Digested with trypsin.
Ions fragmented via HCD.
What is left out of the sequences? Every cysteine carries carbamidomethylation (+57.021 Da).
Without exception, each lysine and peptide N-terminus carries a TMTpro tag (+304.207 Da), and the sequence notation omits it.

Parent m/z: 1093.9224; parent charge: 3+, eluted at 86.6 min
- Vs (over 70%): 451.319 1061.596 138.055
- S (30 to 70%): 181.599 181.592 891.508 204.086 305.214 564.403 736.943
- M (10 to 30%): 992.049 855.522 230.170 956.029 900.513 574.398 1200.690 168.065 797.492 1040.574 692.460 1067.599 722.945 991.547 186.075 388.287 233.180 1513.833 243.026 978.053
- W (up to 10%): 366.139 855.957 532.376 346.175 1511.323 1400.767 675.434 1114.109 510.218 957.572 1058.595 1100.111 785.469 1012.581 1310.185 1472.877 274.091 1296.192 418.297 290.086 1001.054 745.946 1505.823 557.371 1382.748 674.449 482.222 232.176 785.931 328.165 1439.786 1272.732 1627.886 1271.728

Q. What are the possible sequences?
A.
  LRPGS[Phospho]GGEKPPDEAPFTYQLK, probability 0.99

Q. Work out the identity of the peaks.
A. 305.214 = tag ion | 328.165 = PFT-H2O internal | 346.175 = PFT internal | 418.297 = b1 | 451.319 = y1 | 510.218 = PPDEA internal | 557.371 = b2-NH3 | 564.403 = y2 | 574.398 = b2 | 674.449 = y3-H2O | 675.434 = y3-NH3 | 692.460 = y3 | 736.943 = b9-H3PO4^2 | 785.469 = b10-H3PO4^2 | 785.931 = b9^2 | 797.492 = b5-H3PO4 | 855.522 = y4 | 891.508 = b12-H3PO4^2 | 956.029 = b13-H3PO4^2 | 991.547 = b14-H3PO4^2 | 992.049 = b14-H3PO4^2 iso1 | 1040.574 = b8-H3PO4 | 1200.690 = y7 | 1271.728 = y8 | 1272.732 = y8 iso1 | 1382.748 = y9-H2O | 1400.767 = y9 | 1472.877 = b9-H3PO4

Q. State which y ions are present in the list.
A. y1, y2, y3, y4, y7, y8 and y9.